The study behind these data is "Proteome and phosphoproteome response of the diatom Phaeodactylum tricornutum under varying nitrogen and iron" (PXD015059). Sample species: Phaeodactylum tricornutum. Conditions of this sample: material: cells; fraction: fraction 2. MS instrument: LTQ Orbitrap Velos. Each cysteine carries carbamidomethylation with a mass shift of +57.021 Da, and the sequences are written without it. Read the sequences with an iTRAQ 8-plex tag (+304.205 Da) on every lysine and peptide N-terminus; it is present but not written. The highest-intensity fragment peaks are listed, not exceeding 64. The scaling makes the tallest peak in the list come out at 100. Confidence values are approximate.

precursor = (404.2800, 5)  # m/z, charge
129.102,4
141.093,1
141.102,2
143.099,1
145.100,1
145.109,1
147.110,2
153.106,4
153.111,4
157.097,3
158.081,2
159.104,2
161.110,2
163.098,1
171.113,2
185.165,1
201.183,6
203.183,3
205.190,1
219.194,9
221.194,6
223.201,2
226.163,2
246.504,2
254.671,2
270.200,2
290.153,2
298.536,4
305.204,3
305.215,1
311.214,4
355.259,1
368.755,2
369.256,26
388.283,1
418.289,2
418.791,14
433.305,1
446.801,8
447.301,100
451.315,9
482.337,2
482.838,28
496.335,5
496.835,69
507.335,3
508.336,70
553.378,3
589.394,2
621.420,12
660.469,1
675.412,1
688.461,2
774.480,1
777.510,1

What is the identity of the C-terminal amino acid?
Lysine (K)

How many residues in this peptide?
7 residues long.

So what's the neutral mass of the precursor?
2016.364 Da, the result of (m/z minus 1.00728) times 5.

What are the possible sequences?
* KVQKIGK	0.99

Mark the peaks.
y2 508.336, b1^2 369.256, b2^2 418.791, y3 621.420, y1 451.315, y3^2 311.214, y2^2 254.671, y1^2 226.163, tag ion 305.215, y1-H2O 433.305

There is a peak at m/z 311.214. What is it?
m/z 311.214 is labelled y3^2, which refers to the last 3 residues (IGK), charge 2+.

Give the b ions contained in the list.
b1 and b2.